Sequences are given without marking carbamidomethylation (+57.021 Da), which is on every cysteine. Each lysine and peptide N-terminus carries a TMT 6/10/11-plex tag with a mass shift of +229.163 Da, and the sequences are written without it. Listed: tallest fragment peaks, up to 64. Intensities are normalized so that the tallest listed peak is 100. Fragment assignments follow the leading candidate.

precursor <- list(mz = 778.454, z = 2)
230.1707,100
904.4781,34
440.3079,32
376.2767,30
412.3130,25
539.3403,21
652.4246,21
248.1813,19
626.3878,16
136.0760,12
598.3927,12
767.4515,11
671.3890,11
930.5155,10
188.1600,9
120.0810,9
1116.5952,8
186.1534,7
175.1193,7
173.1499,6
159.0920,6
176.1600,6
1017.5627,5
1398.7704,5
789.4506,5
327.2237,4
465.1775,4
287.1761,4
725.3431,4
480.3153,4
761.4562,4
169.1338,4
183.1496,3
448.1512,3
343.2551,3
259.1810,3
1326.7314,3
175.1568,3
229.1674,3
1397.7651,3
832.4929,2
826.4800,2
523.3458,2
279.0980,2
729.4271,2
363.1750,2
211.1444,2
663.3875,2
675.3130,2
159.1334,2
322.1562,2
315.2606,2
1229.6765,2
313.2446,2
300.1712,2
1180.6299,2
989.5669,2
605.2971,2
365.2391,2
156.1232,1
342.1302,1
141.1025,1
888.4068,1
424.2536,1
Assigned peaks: 376.2767 (y1); 539.3403 (y2); 652.4246 (y3); 767.4515 (y4); 930.5155 (y5); 1116.5952 (y6); 1229.6765 (y7); 327.2237 (b1); 440.3079 (b2); 626.3878 (b3); 789.4506 (b4); 904.4781 (b5); 1017.5627 (b6); 1180.6299 (b7); 412.3130 (a2); 598.3927 (a3); 761.4562 (a4); 989.5669 (a6); 279.0980 (int(YD)); 300.1712 (int(LW)); 465.1775 (int(WYD)); 136.0760 (imm Y); 159.0920 (imm W); 230.1707 (tag ion)
Sequences that fit:
* PLWYDIYK (99%)
Organism: Mus musculus | Measured neutral mass: 1554.893 Da | Order not shown by the fragments: none

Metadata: Organism(s): Mus musculus. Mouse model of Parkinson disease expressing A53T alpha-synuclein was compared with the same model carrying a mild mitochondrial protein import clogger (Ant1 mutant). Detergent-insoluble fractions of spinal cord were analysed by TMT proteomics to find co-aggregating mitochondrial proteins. Proteins were proteolysed with trypsin. MS/MS acquired on Orbitrap Fusion Lumos.